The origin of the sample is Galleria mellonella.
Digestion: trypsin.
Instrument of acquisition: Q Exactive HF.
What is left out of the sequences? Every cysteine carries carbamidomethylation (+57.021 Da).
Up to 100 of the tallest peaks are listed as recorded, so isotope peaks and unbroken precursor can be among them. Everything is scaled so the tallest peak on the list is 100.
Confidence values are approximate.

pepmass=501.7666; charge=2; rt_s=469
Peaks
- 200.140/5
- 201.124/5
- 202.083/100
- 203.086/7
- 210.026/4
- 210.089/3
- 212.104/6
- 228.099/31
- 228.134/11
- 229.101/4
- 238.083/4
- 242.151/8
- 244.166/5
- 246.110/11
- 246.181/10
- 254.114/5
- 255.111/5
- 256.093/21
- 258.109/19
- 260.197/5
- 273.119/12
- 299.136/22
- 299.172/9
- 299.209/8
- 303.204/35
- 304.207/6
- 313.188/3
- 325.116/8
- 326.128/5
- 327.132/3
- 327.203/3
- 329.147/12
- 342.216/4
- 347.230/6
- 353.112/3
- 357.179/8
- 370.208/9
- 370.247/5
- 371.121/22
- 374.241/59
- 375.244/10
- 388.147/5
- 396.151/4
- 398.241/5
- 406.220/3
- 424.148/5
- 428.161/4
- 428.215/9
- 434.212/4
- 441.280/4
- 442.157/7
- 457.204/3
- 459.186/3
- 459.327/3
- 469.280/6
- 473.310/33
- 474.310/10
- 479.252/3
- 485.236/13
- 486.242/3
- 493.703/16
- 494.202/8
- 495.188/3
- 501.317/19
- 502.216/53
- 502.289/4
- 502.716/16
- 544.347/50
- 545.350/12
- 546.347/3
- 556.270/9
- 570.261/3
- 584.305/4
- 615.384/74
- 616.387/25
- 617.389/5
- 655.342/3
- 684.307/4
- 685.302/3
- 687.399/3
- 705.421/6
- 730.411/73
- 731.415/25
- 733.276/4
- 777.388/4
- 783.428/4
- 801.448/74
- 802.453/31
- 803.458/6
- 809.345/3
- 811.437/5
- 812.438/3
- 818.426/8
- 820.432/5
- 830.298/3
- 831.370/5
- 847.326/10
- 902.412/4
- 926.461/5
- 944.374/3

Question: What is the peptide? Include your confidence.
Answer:
1. SNADAAVAGVK | very high, 99%

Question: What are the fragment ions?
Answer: 246.181 [y2], 303.204 [y3], 374.241 [y4], 473.310 [y5], 544.347 [y6], 615.384 [y7], 730.411 [y8], 801.448 [y9], 202.083 [b2], 273.119 [b3], 388.147 [b4], 459.186 [b5], 255.111 [b3-H2O], 256.093 [b3-NH3], 371.121 [b4-NH3], 442.157 [b5-NH3], 228.134 [internal-VAG], 242.151 [internal-AAV], 258.109 [internal-ADA], 299.172 [internal-AVAG], 313.188 [internal-AAVA], 327.203 [internal-VAGV], 329.147 [internal-ADAA], 357.179 [internal-DAAV], 203.086 [b2 isotope], 304.207 [y3 isotope], 375.244 [y4 isotope], 474.310 [y5 isotope], 545.350 [y6 isotope], 616.387 [y7 isotope], 617.389 [y7 2nd isotope], 731.415 [y8 isotope], 802.453 [y9 isotope], 803.458 [y9 2nd isotope]

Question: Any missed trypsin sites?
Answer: No missed cleavages.

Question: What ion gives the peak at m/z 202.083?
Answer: For m/z 202.083, the assignment is b2: the first 2 residues (SN), charge 1+.